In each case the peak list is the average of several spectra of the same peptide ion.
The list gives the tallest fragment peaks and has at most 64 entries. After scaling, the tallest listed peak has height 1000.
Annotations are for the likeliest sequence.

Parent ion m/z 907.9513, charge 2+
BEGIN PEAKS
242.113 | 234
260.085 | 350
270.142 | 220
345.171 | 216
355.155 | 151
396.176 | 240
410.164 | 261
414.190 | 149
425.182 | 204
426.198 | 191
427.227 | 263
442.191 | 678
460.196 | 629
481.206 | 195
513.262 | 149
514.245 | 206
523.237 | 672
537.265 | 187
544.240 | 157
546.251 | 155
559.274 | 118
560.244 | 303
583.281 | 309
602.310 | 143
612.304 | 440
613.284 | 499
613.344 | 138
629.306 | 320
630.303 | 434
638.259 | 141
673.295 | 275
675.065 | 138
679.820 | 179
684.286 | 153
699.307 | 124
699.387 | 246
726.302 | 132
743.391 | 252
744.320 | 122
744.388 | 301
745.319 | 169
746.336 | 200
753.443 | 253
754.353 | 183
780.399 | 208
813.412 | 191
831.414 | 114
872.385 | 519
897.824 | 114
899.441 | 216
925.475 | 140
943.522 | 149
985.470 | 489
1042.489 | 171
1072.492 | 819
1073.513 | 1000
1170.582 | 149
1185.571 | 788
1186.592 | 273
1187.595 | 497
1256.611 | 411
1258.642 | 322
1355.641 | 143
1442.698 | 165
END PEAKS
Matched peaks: b3 (260.085); internal-GSLS (345.171); b4-H2O (355.155); b5-H2O (442.191); b5 (460.196); y4 (544.240); b6 (559.274); a7 (602.310); b7-H2O (612.304); b7 (630.303); y5 (673.295); y6-H2O (726.302); b8 (743.391); y6 (744.320); y15-NH3++ (813.412); y7 (872.385); p-NH3++ (899.441); b10-H2O (925.475); b10 (943.522); y8 (985.470); y9 (1072.492); y9 iso1 (1073.513); y10 (1185.571); y10 iso1 (1186.592); y11 (1256.611); y12 (1355.641); y13 (1442.698)
Top hit: DGSLSVAISLQAEHMEK
Probability correct: 99%
Chemical formula: C76H127N21O28S
Calculated mass: 1813.8880 Da
Share of listed intensity explained: 52%
Cleavages seen: 11 of 16
Residues whose order the peaks leave open: D1-S3, H14-K17

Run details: Sample species: Zea mays. Note that fragmentation was by CID.